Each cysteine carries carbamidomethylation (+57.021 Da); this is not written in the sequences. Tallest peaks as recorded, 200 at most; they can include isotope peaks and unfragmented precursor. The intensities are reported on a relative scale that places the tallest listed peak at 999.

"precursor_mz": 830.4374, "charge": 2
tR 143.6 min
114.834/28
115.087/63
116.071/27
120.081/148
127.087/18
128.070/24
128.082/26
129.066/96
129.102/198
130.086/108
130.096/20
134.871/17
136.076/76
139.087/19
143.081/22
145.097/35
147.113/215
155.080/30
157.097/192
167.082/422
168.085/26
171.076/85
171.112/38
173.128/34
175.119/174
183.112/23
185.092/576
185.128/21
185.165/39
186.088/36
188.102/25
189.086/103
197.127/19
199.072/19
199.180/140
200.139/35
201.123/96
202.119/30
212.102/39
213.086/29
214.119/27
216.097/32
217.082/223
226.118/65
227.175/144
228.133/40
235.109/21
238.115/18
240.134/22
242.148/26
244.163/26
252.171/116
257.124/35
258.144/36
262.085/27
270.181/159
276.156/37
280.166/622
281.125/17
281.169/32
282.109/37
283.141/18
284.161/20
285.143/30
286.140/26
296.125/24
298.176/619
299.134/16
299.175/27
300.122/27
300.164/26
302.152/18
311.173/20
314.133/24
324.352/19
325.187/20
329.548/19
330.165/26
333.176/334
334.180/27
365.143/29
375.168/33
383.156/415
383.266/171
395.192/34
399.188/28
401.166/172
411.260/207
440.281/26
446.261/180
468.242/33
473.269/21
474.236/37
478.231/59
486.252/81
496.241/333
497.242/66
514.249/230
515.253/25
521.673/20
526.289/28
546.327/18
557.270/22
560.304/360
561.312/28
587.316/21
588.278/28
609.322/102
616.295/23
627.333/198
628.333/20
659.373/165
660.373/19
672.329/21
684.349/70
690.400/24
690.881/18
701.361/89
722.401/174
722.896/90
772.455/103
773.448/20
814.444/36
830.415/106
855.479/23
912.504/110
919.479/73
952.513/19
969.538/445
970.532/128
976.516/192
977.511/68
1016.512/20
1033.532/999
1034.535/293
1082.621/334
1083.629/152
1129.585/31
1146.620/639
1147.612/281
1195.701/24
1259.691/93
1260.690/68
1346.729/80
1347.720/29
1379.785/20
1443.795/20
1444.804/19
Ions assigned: 129.102 [y1-18] | 130.086 [y1-17] | 147.113 [y1] | 157.097 [int. PS-28] | 167.082 [int. PS-18] | 168.085 [int. PS-18 M+1] | 171.112 [int. LG] | 173.128 [int. SI-28] | 183.112 [int. SI-18] | 185.092 [int. PS] | 189.086 [a2] | 199.072 [b2-18] | 199.180 [int. IL-28] | 200.139 [int. NI-28] | 201.123 [int. SI] | 213.086 [int. DP] | 214.119 [int. VN] | 217.082 [b2] | 227.175 [int. IL] | 228.133 [int. NI] | 258.144 [y2-18] | 262.085 [int. GGM(+15.99)] | 276.156 [y2] | 280.166 [int. PSI-18] | 281.169 [int. PSI-18 M+1] | 286.140 [a3] | 296.125 [b3-18] | 298.176 [int. PSI] | 314.133 [b3] | 333.176 [y3] | 334.180 [y3 M+1] | 375.168 [int. LGGM(+15.99)] | 383.156 [b4-18] | 401.166 [b4] | 411.260 [int. PSIL] | 446.261 [y4] | 474.236 [int. M(+15.99)IVN] | 486.252 [a5] | 496.241 [b5-18] | 497.242 [b5-18 M+1] | 514.249 [b5] | 515.253 [b5 M+1] | 560.304 [y5] | 561.312 [y5 M+1] | 609.322 [b6-18] | 627.333 [b6] | 628.333 [b6 M+1] | 659.373 [y6] | 660.373 [y6 M+1] | 684.349 [b7] | 690.400 [y14-64^2+] | 722.401 [y14^2+] | 772.455 [y7] | 919.479 [y8] | 969.538 [y10-64] | 976.516 [y9] | 977.511 [y9 M+1] | 1016.512 [y10-17] | 1033.532 [y10] | 1034.535 [y10 M+1] | 1082.621 [y11-64] | 1083.629 [y11-64 M+1] | 1129.585 [y11-17] | 1146.620 [y11] | 1195.701 [y12-64] | 1259.691 [y12] | 1260.690 [y12 M+1] | 1346.729 [y13] | 1379.785 [y14-64] | 1443.795 [y14] | 1444.804 [y14 M+1]
Top hit: TDPSILGGM(+15.99)IVNIGEK
P(correct): 99%
Competing matches: nothing close
Chemical formula: C71H122N18O25S
Calculated mass: 1658.8549 Da
Neutral mass: 1658.860 Da
Residues whose order the peaks leave open: T1-D2

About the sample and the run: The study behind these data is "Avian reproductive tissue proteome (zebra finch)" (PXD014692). The biological material was derived from Taeniopygia guttata. Gonads dounced in RIPA buffer, 150 µg protein run on NuPAGE gel, 4 molecular-weight fractions per sample, in-gel trypsin digestion, StageTip desalting; EASY-nLC 1200 C18 215-min gradient, Q Exactive HF Top20 DDA, MaxQuant LFQ. The sample: run type: fraction series; extract: RIPA buffer protein extract, SDS-PAGE in-gel tryptic digest. Enzymatic digestion was performed using trypsin. The experiment used HCD for fragmentation.